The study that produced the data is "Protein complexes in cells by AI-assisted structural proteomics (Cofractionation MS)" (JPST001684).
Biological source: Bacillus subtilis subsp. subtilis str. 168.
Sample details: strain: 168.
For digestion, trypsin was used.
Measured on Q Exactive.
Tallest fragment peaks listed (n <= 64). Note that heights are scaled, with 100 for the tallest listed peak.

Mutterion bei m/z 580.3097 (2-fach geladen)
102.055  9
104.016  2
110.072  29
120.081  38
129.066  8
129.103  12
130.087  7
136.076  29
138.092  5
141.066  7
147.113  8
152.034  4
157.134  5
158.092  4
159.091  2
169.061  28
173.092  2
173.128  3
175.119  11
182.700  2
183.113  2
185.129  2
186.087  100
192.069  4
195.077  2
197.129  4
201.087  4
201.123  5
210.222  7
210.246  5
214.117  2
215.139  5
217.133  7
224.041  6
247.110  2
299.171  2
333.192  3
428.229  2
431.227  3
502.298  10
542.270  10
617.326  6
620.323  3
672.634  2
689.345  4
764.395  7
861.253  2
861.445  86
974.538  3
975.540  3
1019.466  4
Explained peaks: 102.055 = E immonium; 120.081 = F immonium; 158.092 = a2; 169.061 = b2-NH3; 175.119 = y1; 186.087 = b2; 299.171 = b3; 431.227 = y7++; 502.298 = y4; 617.326 = y5; 764.395 = y6; 861.445 = y7; 974.538 = y8; 975.540 = y8 iso1
Rank 1: GQIPFDEVVR
Confidence: near certain
Other possibilities: none in contention
Modifications: none
Molecular formula: C52H82N14O16
Calculated mass: 1158.6033 Da
Intensity explained: 60%
Bonds covered: 6 of 9
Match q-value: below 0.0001
Protein: NAD-dependent malic enzyme 2 (maeA, P45868)
Location: 391-400
Protein's organism: Bacillus subtilis
Neutral mass: 1158.605 Da